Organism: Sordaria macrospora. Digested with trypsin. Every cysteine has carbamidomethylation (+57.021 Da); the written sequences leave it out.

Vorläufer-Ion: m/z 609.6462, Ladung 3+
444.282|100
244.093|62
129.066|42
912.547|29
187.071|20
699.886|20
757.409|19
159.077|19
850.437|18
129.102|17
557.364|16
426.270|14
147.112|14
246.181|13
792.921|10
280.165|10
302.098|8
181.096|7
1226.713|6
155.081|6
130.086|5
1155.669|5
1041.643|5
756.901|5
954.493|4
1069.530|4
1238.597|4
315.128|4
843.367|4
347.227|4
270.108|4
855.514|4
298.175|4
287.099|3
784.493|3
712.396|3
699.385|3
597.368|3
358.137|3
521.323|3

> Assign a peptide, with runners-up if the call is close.
1) GADADGNADKGANLLPTVK (confidence 99%)

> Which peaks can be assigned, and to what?
ion	m/z
y1	147.112
y2	246.181
y3	347.227
y4	444.282
y5	557.364
y7	784.493
y9	912.547
y11	1155.669
y12	1226.713
y14 2+	699.385
y15 2+	756.901
b2	129.066
b3	244.093
b4	315.128
y1-H2O	129.102
y1-NH3	130.086
y4-H2O	426.270
internal AD-CO	159.077
internal AD	187.071
internal PTV-H2O	280.165
internal DGN	287.099
internal PTV	298.175
internal DAD	302.098
internal ADGN	358.137

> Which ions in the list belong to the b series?
b2, b3 and b4.

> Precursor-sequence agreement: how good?
The error is -0.1 ppm relative to the theoretical m/z of 609.6463.

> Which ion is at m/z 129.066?
m/z 129.066 = b2; the first 2 residues (GA), charge 1+.